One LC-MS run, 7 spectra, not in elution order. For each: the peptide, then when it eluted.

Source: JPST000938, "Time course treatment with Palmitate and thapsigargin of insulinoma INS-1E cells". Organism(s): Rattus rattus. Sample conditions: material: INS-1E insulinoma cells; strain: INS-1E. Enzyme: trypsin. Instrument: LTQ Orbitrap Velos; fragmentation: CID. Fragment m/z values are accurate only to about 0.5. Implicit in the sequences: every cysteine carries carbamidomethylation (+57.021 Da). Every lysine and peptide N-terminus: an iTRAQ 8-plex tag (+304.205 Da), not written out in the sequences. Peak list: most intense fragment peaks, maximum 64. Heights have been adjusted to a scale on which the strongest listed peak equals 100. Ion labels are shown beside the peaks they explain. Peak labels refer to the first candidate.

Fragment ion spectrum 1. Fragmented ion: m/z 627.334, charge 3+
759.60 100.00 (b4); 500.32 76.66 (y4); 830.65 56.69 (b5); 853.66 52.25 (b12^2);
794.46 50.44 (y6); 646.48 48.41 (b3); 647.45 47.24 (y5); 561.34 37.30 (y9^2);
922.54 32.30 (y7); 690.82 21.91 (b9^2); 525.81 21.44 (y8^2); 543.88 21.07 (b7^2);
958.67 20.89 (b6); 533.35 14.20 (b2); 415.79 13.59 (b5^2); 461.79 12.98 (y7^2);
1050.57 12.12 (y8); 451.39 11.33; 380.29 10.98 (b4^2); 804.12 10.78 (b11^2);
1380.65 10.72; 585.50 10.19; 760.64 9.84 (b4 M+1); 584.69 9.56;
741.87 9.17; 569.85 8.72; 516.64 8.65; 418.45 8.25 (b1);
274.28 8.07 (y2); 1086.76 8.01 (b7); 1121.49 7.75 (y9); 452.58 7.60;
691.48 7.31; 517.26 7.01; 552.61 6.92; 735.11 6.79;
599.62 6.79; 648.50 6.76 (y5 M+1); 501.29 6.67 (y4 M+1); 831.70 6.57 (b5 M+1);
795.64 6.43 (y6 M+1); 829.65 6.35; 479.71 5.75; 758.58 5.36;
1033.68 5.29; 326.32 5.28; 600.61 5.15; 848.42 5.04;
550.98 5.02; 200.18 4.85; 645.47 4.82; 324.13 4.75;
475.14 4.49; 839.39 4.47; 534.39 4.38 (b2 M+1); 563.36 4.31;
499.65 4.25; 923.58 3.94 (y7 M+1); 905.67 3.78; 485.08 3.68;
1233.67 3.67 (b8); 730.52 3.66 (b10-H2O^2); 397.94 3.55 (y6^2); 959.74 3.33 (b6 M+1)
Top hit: LDLIAQQM(ox)M(ox)PEVR (prob. 99%)
Eluted at 50.7 min

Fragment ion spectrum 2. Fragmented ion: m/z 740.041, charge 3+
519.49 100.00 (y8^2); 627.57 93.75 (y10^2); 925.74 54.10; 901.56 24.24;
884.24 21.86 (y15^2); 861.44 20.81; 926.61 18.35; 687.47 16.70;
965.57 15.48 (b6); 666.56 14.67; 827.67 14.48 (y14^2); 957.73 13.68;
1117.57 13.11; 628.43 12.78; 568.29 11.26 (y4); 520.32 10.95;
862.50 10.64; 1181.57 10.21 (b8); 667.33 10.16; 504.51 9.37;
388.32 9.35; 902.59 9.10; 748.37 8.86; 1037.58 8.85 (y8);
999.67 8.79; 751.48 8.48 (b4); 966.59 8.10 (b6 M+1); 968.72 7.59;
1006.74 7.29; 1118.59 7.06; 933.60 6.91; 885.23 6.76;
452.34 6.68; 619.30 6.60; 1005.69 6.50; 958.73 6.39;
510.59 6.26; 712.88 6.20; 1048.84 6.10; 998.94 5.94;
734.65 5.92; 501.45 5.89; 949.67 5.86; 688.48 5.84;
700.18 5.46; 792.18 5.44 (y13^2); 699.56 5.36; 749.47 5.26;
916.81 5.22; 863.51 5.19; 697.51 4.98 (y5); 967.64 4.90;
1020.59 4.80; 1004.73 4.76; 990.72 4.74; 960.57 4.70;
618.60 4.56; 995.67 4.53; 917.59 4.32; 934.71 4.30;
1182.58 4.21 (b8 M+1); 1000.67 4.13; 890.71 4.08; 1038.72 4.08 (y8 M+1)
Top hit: M(ox)IADVDTDSPREVFFR (prob. 99%)
Eluted at 48.9 min

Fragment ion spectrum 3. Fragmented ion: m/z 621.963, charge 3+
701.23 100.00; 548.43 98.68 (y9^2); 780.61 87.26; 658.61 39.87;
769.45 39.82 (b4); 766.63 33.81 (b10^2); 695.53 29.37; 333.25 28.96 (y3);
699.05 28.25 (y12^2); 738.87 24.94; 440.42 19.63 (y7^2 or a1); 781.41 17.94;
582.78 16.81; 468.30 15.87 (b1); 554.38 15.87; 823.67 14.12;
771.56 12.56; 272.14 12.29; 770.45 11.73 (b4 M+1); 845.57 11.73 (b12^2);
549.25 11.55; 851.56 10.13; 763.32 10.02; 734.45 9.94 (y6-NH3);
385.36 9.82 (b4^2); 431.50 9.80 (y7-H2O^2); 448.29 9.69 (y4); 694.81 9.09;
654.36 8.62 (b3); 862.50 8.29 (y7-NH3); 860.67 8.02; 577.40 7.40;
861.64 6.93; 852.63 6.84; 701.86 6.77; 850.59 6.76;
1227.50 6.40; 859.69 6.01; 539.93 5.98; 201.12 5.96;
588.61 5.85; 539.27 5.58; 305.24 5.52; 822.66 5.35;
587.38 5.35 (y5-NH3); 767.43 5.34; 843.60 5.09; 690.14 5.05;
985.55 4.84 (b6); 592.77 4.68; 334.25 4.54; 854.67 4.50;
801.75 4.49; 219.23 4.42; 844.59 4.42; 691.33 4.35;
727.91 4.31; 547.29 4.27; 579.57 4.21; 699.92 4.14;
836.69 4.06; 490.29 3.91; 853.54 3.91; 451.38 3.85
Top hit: YGEDSEQFRDASR (prob. 99%)
Eluted at 27.2 min

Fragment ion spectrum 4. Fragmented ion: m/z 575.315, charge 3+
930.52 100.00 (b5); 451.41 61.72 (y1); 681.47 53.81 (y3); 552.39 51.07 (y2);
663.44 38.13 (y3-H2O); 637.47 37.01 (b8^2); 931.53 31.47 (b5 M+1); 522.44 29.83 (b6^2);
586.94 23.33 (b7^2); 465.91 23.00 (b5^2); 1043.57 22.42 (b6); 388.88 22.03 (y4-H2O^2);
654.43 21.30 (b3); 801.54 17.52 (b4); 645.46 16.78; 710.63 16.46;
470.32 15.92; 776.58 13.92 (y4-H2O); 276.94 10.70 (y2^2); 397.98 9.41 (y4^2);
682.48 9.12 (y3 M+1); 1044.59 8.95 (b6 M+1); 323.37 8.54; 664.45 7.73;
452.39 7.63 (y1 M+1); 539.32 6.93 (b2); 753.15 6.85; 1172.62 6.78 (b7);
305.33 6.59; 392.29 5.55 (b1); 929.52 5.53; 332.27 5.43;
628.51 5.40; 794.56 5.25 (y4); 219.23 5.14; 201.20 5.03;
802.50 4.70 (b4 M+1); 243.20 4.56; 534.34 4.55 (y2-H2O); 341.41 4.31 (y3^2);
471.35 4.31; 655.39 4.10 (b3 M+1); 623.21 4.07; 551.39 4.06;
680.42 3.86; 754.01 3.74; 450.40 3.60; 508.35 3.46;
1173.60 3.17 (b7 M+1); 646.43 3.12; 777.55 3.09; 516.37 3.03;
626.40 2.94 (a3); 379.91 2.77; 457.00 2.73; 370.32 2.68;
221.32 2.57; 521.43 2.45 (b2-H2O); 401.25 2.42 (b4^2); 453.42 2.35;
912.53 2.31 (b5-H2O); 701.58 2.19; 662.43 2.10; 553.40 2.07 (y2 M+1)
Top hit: SFDFEIETK (prob. 99%)
Eluted at 49.5 min

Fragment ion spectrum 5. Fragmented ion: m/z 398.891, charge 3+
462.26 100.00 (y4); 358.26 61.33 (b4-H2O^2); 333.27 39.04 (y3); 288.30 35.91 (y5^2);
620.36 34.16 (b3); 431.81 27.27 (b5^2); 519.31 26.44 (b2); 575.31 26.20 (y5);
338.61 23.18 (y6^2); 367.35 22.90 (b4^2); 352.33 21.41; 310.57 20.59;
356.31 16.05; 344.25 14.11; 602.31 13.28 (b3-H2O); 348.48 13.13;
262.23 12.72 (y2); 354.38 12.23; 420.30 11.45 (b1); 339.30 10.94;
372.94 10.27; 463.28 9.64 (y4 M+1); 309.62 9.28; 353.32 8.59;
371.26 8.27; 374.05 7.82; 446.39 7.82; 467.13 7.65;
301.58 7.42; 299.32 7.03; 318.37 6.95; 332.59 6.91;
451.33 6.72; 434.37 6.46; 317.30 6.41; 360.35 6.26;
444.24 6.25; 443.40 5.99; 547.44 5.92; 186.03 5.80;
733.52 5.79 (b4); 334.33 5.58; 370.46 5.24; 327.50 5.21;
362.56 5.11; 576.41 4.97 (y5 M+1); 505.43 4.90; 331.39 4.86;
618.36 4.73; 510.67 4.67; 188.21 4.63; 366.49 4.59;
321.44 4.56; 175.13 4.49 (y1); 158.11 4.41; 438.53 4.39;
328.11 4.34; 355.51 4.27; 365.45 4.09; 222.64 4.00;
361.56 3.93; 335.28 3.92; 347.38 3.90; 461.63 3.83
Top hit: DVTLEASR (prob. 99%)
Eluted at 25.4 min

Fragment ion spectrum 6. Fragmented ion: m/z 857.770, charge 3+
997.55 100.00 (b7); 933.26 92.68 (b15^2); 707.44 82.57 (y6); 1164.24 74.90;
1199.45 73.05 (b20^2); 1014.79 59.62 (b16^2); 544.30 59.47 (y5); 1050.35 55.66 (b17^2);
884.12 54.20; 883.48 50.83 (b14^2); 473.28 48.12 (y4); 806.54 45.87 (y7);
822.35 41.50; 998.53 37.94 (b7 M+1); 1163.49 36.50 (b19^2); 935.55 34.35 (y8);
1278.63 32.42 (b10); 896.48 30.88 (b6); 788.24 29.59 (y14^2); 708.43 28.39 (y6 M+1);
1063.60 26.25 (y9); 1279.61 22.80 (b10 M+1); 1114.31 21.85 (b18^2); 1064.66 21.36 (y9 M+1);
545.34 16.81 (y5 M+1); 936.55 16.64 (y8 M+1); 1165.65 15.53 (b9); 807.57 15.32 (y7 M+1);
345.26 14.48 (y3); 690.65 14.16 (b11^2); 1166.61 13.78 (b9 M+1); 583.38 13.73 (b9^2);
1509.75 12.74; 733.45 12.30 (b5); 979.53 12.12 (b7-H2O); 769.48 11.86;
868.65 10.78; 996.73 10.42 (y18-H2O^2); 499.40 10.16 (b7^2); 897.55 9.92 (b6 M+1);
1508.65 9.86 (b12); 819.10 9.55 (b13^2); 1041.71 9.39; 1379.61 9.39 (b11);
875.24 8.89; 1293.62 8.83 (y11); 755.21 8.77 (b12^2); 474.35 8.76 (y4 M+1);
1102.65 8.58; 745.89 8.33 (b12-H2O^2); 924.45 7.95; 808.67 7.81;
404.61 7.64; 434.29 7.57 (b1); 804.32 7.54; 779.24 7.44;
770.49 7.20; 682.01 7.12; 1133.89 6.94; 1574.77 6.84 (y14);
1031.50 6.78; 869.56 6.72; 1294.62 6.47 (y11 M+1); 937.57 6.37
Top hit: EAGGNYTPALTEQEVYAQVAR (prob. 99%)
Eluted at 50.8 min

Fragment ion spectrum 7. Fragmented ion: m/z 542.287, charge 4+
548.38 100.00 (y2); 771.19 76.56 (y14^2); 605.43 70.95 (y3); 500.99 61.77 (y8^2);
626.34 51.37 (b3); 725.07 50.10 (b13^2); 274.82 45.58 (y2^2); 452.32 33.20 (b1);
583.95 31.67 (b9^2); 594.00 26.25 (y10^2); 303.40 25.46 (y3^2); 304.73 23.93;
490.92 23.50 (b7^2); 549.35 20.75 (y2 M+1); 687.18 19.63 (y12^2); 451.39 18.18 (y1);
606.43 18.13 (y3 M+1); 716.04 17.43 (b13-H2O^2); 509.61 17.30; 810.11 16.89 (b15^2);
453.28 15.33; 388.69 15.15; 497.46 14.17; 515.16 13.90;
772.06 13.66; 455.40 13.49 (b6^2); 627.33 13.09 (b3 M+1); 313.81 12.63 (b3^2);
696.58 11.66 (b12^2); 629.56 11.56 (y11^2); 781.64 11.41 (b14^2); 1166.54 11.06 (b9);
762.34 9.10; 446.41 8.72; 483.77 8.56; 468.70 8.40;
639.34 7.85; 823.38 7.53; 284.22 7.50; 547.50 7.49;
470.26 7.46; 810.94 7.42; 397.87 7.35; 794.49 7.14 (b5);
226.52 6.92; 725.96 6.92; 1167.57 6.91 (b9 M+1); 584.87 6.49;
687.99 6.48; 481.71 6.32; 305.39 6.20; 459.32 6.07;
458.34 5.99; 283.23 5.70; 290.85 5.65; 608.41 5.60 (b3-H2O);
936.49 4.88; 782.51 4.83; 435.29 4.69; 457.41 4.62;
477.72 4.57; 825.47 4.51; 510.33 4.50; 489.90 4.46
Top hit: M(ox)SSPADADAPGAGLGPK (prob. 99%)
Eluted at 34.1 min